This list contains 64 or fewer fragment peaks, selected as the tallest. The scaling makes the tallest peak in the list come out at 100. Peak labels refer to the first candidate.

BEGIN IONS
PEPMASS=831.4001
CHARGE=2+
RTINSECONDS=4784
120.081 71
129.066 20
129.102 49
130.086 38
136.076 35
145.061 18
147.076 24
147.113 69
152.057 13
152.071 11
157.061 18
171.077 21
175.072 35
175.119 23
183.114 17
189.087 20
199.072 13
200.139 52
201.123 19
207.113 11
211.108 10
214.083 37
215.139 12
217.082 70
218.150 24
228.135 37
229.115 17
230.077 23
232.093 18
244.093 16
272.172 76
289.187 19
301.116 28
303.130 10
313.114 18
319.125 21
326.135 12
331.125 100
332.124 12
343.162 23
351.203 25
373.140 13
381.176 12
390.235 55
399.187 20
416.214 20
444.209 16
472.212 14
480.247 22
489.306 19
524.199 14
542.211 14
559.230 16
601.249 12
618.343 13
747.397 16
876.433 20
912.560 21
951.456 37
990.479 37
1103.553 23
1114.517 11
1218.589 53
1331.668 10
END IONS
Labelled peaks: 147.113 y1, 218.150 y2, 289.187 y3, 390.235 y4, 489.306 y5, 618.343 y6, 747.397 y7, 876.433 y8, 990.479 y9, 1103.553 y10, 1218.589 y11, 1331.668 y12, 217.082 b2, 331.125 b3, 444.209 b4, 559.230 b5, 129.102 y1-18, 130.086 y1-17, 200.139 y2-18, 201.123 y2-17, 199.072 b2-18, 313.114 b3-18, 542.211 b5-17, 189.087 a2, 303.130 a3, 416.214 a4, 228.135 int. NI, 230.077 int. DN, 244.093 int. NE, 343.162 int. DNI
Best match: TDNIDLNEEEVTAAK [99%]
Theoretical neutral mass: 1660.7792 Da
Explained intensity: 55%
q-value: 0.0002
From protein: Hypoxia up-regulated protein 1 (CELE_T14G8.3, Q22515)
Organism: Caenorhabditis elegans
Residues whose order the peaks leave open: T1-D2

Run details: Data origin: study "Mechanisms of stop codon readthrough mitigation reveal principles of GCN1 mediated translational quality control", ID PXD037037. Organisms in this study: Caenorhabditis elegans and Homo sapiens. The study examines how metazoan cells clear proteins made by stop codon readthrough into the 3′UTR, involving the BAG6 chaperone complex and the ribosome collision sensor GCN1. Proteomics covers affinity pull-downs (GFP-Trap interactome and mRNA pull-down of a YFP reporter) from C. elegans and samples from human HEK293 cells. The protein sample was treated with trypsin for digestion. MS/MS on Q Exactive HF, fragmentation by HCD.